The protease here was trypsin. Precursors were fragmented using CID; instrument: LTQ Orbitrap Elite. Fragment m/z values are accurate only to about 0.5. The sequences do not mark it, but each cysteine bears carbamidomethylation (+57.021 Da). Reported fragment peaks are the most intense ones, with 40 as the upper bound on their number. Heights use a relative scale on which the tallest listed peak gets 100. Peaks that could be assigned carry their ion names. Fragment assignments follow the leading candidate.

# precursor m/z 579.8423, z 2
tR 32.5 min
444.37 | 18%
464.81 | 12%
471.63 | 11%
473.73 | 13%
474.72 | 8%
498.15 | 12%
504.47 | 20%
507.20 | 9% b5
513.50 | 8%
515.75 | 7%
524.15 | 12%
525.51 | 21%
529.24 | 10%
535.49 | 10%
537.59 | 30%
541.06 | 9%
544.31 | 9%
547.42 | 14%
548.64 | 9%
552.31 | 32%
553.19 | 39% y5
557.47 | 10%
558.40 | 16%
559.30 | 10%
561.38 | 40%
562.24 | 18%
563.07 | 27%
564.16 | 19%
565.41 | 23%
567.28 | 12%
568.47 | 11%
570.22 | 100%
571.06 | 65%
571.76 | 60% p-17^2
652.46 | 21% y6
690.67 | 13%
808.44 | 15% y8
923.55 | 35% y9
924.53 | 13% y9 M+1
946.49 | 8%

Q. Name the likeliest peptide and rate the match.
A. TK[Label:13C(6)]DGVVEITGK[Label:13C(6)]
Probability correct: 99%
Alternatives: -

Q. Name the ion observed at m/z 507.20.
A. The peak at m/z 507.20 is assigned to b5, which represents the first 5 residues (TKDGV), charge 1+.

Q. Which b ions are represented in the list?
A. b5.

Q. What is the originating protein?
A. Heat shock protein beta-1 (HSPB1, P04792), residues 113 to 123.